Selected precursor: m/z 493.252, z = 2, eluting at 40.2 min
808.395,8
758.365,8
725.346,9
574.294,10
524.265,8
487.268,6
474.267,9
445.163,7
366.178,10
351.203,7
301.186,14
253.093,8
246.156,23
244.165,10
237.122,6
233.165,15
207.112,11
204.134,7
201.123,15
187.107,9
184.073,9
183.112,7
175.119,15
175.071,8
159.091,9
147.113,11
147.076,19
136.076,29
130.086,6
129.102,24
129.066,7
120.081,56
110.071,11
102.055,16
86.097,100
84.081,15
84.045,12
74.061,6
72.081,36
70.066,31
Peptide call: LFDATSFGK
Estimated confidence: very strong
Modified residues: none | Elemental formula: C46H68N10O14 | Measured neutral mass: 984.489 Da
Assignments: immonium T at 74.061, immonium K-NH3 at 84.081, immonium L/I at 86.097, immonium F at 120.081, y1-H2O at 129.102, y1-NH3 at 130.086, y1 at 147.113, y2-NH3 at 187.107, y2 at 204.134, a2 at 233.165, y3 at 351.203, y7 at 725.346

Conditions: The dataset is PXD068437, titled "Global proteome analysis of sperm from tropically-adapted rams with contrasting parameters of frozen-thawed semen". Material from Ovis aries was analysed. Conditions of this sample: strain: hair sheep. Digestion: trypsin. Data acquired on Q Exactive Plus.